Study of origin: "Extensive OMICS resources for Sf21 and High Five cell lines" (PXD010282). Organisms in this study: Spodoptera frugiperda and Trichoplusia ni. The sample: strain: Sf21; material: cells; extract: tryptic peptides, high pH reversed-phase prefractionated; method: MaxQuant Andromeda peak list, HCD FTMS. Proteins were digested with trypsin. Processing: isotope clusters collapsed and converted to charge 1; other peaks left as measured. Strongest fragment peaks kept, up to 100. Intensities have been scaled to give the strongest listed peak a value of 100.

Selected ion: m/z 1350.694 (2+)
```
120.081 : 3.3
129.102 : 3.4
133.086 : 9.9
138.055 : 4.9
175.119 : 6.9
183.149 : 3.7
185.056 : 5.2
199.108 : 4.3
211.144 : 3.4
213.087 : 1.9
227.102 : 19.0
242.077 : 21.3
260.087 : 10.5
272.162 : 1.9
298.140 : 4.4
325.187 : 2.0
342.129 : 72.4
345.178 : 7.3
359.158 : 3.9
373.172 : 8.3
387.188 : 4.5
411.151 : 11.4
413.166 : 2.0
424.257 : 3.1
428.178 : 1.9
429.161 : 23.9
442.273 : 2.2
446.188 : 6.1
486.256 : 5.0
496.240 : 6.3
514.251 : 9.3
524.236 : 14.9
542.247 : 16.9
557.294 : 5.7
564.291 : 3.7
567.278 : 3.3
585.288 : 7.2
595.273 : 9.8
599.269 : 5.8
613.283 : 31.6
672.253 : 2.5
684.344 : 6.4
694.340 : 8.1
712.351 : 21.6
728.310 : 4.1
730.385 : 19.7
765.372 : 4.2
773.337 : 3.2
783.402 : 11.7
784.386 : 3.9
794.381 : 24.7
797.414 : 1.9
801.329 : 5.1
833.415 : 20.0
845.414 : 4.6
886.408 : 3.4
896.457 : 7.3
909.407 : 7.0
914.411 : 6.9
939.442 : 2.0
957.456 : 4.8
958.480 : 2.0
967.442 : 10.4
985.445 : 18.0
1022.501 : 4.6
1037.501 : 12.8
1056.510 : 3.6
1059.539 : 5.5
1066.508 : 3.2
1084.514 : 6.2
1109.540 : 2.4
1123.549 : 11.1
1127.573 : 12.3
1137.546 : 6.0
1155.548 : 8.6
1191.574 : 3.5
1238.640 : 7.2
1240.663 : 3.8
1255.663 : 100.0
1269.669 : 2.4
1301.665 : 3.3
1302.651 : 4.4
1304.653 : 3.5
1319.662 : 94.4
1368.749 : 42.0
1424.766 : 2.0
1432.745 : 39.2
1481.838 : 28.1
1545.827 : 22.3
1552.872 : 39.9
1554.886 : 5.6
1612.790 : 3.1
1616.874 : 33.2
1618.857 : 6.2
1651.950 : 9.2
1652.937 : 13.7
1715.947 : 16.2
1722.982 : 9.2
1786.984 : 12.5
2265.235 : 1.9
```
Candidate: DSGLPEDSLAVAILPVTLDTEM[+15.9949]NRK [high]
Theoretical neutral mass: 2699.3688 Da
Intensity explained: 70%
Observed mass: 2699.373 Da
Peak assignments: y1-H2O (129.10); b2-H2O (185.06); b3-H2O (242.08); b3 (260.09); SLA internal (272.16); PED internal (342.13); a4 (345.18); b4 (373.17); DSLA internal (387.19); PEDS internal (429.16); PEDSL internal (542.25); y4 (564.29); b6 (599.27); PEDSLA internal (613.28); y6-CH4SO (730.39); y6 (794.38); b8 (801.33); y7-CH4SO (845.41); y7 (909.41); b9 (914.41); a10 (957.46); b10-H2O (967.44); b10 (985.45); y8 (1022.50); y9-CH4SO (1059.54); b11-H2O (1066.51); b11 (1084.51); y9 (1123.55); b12-H2O (1137.55); b12 (1155.55); y23-H2O++ (1240.66); y11-CH4SO (1255.66); y11-H2O (1301.67); y11-NH3 (1302.65); y11 (1319.66); y12-CH4SO (1368.75); y12 (1432.75); y13-CH4SO (1481.84); y13 (1545.83); y14-CH4SO (1552.87); y14 (1616.87); y15 (1715.95); y16-CH4SO (1722.98); y16 (1786.98)